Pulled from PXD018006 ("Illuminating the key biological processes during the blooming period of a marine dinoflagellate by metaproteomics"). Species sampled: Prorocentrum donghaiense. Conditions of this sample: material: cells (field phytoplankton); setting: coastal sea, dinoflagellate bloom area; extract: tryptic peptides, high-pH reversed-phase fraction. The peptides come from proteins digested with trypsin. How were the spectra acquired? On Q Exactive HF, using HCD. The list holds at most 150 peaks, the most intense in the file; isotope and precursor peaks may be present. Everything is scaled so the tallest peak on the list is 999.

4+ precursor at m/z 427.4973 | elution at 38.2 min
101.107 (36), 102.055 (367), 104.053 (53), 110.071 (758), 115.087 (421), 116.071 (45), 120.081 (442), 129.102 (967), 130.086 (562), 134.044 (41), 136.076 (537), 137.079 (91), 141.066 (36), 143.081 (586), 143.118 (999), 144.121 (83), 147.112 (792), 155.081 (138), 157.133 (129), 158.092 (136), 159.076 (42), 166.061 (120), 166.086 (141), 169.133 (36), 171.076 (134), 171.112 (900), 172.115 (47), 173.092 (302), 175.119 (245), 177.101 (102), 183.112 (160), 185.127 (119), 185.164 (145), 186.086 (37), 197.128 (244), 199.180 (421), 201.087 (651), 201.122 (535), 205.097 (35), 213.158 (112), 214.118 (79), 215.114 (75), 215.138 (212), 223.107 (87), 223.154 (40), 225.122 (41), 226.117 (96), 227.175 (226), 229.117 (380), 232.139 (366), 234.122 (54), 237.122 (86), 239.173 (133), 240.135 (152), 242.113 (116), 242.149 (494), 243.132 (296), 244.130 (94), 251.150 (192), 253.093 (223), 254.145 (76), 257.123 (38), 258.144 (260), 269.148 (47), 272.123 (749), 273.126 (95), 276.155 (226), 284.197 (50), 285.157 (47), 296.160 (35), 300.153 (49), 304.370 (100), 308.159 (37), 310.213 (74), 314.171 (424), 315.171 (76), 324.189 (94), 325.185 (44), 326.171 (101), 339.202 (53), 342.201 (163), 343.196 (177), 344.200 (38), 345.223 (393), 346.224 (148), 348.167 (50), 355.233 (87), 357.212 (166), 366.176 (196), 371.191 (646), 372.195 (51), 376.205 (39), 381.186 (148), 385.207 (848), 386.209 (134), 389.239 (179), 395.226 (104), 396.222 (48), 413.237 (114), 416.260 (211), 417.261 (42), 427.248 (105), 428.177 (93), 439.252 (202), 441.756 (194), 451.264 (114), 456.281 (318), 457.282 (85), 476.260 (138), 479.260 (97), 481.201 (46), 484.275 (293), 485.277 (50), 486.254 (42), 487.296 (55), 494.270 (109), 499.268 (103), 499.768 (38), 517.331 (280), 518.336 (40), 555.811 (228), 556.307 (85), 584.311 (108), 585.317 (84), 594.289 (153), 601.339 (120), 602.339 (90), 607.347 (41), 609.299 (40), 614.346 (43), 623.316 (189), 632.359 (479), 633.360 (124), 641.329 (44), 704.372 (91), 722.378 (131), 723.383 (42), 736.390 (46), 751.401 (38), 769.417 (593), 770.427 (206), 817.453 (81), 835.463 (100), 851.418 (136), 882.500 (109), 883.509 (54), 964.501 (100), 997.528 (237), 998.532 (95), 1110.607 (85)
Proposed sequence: VAAELILDIHDKLEK
Chance of being right: 99%
Could also be: n/a
PTMs: none; Calculated mass: 1705.9614 Da; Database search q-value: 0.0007; Precursor neutral mass: 1705.960 Da; Stretches of unproven order: V1-A2
Labelled peaks:
ion	m/z
Imm-K	101.107
Imm-E	102.055
Imm-H	110.071
y1-H2O	129.102
y1-NH3	130.086
a2	143.118
a2 M+1	144.121
y1	147.112
b2	171.112
b2 M+1	172.115
b3	242.149
y2-H2O	258.144
internal-AAE	272.123
internal-AAE M+1	273.126
y2	276.155
internal-AEL-H2O	296.160
internal-AEL	314.171
internal-AEL M+1	315.171
internal-ILD	342.201
a4	343.196
a4 M+1	344.200
internal-DKL	357.212
internal-DIH	366.176
b4	371.191
b4 M+1	372.195
y6-H2O++	376.205
internal-HDK	381.186
internal-AAEL	385.207
internal-AAEL M+1	386.209
y3	389.239
y7++	441.756
a5	456.281
a5 M+1	457.282
internal-LDIH	479.260
internal-DIHD	481.201
b5	484.275
b5 M+1	485.277
internal-DKLE	486.254
internal-IHDK	494.270
y8++	499.268
y8++ M+1	499.768
y4	517.331
y4 M+1	518.336
y9++	555.811
y5-H2O	614.346
y5	632.359
y5 M+1	633.360
y6-H2O	751.401
y6	769.417
y6 M+1	770.427
y7	882.500
y7 M+1	883.509
y8	997.528
y8 M+1	998.532
y9	1110.607